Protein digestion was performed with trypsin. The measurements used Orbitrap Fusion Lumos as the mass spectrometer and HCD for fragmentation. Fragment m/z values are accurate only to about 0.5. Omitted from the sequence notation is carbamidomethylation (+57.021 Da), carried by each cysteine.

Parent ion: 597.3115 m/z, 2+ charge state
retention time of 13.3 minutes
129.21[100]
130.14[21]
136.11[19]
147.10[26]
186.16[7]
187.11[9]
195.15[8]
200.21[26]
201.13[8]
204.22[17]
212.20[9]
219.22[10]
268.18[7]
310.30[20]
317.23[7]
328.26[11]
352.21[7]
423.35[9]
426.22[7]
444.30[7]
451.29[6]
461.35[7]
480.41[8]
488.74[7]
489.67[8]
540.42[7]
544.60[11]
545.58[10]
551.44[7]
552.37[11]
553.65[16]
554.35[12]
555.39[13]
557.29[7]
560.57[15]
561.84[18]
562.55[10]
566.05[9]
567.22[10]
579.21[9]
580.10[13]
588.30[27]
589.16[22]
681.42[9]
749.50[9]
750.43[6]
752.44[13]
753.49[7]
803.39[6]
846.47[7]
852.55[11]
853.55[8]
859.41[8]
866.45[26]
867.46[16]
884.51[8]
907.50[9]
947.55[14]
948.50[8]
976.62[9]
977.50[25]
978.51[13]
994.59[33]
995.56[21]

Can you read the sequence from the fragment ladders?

Precursor m/z = 597.3115, charge = 2+, neutral mass = 1192.608 Da.

y series, read from the C-terminus, starting from water plus a proton (19.018):
y1 147.10: +128.08 = K/Q
y3 423.35: +276.25 = perhaps E + F, or E + M(+15.99), or L/I + Y (order unknown)
y4 552.37: +129.02 = E
y5 681.42: +129.05 = E
y6 752.44: +71.02 = A
y7 866.45: +114.01 = N
y8 994.59: +128.14 = K/Q
Last y -> MH+ (whole peptide): 199.03 = perhaps A + K/Q (order unknown)

Here is the b series, read from the N-terminus and starting from a proton (1.007):
b2 200.21: +199.20 = perhaps A + K/Q (order unknown)
b3 328.26: +128.05 = K/Q
b ion 884.51: +556.25 = a gap that this step does not resolve
The last b ion falls 291.10 short of MH+ minus water, which corresponds to perhaps C(+57.02) + M, or K/Q + Y (order unknown)

The complement of y 423.35 lies 113.24 from b 884.51: L/I
The complement of y 147.10 lies 163.01 from b 884.51: Y

Result: [199.20](K/Q)NAEELY(K/Q), incomplete where a mass is shown. L stands for leucine or isoleucine, which have the same mass.

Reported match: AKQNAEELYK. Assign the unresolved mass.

Gap 199.20 -> AK (199.132)
Total: 1192.609 Da calculated, 1192.608 Da from the precursor.

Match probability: 99%
Explained peaks:
- y1-H2O, 129.21
- immonium Y, 136.11
- y1, 147.10
- b2, 200.21
- y2 or b3-H2O, 310.30
- b3, 328.26
- y3, 423.35
- y4, 552.37
- y9^2+, 561.84
- prec-H2O^2+, 588.30
- y5, 681.42
- y6, 752.44
- y7, 866.45
- b8, 884.51
- y8-NH3, 977.50
- y8-NH3 isotope, 978.51
- y8, 994.59
- y8 isotope, 995.56